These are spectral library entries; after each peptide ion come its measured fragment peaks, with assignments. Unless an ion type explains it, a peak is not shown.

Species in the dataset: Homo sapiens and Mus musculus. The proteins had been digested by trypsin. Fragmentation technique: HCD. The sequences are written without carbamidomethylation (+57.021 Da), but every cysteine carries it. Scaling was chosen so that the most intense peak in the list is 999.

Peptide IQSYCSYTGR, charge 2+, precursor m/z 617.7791
101.071 [164] [imm(Q)]
112.087 [99] [imm(R-NH3)]
133.043 [131] [imm(C(cam))]
136.076 [448] [imm(Y)]
158.092 [128] [y1-NH3]
175.119 [437] [y1]
225.123 [190] [b2-NH3]
242.150 [341] [b2]
496.253 [89] [y4]
552.229 [131] [y9-H2O++]
583.283 [233] [y5]
743.311 [253] [y6]
906.375 [205] [y7]
993.409 [999] [y8]
1104.438 [103] [y9-NH3]
ID confidence: 99%